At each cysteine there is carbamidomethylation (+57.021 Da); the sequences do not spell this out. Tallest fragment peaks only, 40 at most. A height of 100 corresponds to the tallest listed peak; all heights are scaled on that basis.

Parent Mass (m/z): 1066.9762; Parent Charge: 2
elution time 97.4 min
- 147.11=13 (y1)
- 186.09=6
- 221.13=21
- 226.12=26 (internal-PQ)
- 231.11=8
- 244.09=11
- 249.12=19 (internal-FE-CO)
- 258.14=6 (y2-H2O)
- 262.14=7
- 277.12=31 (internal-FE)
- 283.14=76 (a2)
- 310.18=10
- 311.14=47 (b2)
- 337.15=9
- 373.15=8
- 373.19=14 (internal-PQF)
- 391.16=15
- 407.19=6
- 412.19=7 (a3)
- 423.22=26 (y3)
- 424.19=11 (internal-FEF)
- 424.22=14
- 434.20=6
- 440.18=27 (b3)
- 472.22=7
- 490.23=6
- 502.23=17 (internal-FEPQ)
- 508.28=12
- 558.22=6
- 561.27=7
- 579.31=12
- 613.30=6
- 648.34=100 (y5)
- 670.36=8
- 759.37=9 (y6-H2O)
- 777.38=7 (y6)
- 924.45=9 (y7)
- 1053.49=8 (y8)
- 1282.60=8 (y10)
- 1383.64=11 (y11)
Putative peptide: YFEFYTTQEFEPQFEK (prob. 0.99)
Modified residues: none; Theoretical neutral mass: 2131.9415 Da; Matched intensity: 72%; Bond coverage: 10 of 15; Observed mass: 2131.938 Da; Residues whose order the peaks leave open: Y1-F2, F4-Y5, T7-Q8, P12-Q13, F14-E15

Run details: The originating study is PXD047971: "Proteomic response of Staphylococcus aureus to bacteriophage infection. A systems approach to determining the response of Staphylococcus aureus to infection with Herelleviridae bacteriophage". Species: Staphylococcus aureus. The sample: strain: SA191REV (sequence type 239); material: cells; medium: LB. The proteins had been digested by trypsin. What were the spectra measured on? Q Exactive HF.